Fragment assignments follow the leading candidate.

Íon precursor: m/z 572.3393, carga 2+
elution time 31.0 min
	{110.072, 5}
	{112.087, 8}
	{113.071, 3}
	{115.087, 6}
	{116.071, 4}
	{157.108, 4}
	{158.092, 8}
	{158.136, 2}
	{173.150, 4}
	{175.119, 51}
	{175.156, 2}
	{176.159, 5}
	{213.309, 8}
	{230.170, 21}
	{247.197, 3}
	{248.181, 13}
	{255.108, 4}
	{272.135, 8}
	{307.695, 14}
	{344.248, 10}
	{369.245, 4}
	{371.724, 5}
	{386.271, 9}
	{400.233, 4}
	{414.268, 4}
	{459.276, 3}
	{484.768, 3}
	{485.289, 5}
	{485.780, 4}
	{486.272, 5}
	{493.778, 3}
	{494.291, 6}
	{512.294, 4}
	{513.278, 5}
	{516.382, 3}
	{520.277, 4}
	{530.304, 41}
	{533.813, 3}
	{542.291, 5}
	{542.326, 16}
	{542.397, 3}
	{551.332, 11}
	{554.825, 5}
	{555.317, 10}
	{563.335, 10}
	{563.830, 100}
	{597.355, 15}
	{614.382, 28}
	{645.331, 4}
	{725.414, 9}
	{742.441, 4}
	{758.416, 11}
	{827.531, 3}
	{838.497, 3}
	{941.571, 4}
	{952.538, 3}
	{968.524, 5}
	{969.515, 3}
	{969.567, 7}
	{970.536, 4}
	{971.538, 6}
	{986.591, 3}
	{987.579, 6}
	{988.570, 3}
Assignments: 175.119 = y1 | 530.304 = y4 | 645.331 = y5 | 758.416 = y6 | 386.271 = b1 | 614.382 = b3 | 742.441 = b4 | 371.724 = b4++ | 969.567 = b6 | 485.289 = b6++ | 157.108 = y1-H2O | 158.092 = y1-NH3 | 272.135 = y2-NH3 | 512.294 = y4-H2O | 513.278 = y4-NH3 | 597.355 = b3-NH3 | 725.414 = b4-NH3 | 838.497 = b5-NH3 | 952.538 = b6-NH3 | 941.571 = a6 | 563.335 = parent-H2O++ | 563.830 = parent-NH3++ | 112.087 = imm(R-NH3) | 230.170 = tag ion
Matches:
1. [TMT6plex]-RIDQLNR [65%]
2. [TMT6plex]-RLDGALNR [5%]

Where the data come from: Source organism: Equus caballus. Sample conditions: strain: Warmblood; material: gluteus medius muscle; mixed groups: myofibrillar myopathy and control horses in one TMT10 set; extract: RIPA buffer protein extract, tryptic peptides. Protease: trypsin. The instrument in this experiment was Q Exactive HF.